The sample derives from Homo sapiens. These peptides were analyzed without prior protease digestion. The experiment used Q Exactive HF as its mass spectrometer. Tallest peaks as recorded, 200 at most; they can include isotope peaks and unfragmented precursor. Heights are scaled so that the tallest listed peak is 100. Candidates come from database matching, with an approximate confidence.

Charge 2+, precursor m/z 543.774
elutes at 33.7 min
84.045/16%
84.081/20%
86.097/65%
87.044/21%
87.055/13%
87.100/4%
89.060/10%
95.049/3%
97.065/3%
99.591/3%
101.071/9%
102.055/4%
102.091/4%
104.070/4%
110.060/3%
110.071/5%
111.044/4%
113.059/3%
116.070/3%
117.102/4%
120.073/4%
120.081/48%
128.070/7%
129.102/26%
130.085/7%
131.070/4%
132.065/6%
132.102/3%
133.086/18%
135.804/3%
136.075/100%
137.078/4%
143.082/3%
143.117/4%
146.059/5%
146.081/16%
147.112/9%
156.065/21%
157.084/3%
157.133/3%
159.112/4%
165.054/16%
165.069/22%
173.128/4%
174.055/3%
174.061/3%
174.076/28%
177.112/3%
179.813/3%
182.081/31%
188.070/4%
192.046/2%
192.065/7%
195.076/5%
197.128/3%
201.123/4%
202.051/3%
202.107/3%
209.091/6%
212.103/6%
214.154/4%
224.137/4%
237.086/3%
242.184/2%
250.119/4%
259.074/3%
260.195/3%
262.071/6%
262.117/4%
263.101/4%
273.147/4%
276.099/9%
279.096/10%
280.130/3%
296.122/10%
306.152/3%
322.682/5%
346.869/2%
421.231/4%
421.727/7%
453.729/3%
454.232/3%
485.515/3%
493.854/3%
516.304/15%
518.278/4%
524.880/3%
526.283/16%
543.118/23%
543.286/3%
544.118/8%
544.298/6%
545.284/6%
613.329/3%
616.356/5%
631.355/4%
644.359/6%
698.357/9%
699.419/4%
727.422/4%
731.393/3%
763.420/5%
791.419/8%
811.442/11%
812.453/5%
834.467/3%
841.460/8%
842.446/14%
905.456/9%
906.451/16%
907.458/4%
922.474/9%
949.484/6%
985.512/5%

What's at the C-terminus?
Tyrosine, i.e. Y.

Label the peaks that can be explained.
182.081 [y1+ +Y], 296.122 [y2+ +N], 698.357 [y5+ +RVF], 811.442 [y6+ +I], 276.099 [b2+ +M(+15.99)Q], 273.147 [b4++ +IR], 644.359 [b5+ +V], 322.682 [b5++], 791.419 [b6+ +F], 905.456 [b7+ +N], 279.096 [y2-NH3+], 922.474 [y7-NH3+], 212.103 [b2-CH4SO+], 259.074 [b2-NH3+], 727.422 [b6-CH4SO+], 841.460 [b7-CH4SO+], 616.356 [a5+], 763.420 [a6+], 84.045 [imm. Q-NH3], 86.097 [imm. L/I], 87.055 [imm. N], 101.071 [imm. Q], 120.081 [imm. F], 136.075 [imm. Y], 87.100 [imm. L/I iso1], 137.078 [imm. Y iso1], 812.453 [y6+ iso1]

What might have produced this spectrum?
#1 M(+15.99)QIRVFNY, 99%

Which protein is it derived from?
Coatomer subunit beta' (COPB2, P35606), residues 79 to 86.

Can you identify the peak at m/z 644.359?
That peak, m/z 644.359, is b5+: the first 5 residues (MQIRV), charge 1+.

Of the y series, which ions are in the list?
y1, y2, y5 and y6.

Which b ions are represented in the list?
b2, b4, b5, b6 and b7.